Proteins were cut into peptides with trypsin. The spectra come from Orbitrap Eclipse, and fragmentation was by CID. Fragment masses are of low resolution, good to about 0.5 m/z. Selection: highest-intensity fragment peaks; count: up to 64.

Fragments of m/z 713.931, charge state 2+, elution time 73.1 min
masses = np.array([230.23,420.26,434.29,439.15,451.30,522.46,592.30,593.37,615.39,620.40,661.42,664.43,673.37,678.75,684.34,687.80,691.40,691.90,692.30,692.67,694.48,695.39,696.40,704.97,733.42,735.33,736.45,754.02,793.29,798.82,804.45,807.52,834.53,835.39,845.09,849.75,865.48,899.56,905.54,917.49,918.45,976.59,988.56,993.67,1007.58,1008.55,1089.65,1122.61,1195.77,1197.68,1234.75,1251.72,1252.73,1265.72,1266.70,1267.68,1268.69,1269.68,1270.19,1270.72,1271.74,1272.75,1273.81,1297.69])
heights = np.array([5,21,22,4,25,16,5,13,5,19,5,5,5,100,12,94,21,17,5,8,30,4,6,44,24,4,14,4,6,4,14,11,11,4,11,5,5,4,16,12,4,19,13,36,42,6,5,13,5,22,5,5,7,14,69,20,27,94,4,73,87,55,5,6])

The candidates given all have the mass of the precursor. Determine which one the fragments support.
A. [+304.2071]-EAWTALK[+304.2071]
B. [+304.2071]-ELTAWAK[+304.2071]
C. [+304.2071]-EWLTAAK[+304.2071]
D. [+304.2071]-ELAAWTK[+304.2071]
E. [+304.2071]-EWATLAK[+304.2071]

C = [+304.2071]-EWLTAAK[+304.2071]. Matching b and y ions: 6 for A, 6 for B, 12 for C, 4 for D and 10 for E.

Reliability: 0.99
Assigned peaks: b1 434.29; y1 451.30; y2 522.46; a2 592.30; y3 593.37; b2 620.40; y4 694.48; y4 isotope 695.39; precursor-H2O 2+ 704.97; b3 733.42; y5 807.52; b4 834.53; b4 isotope 835.39; b5 905.54; b6 976.59; y6 993.67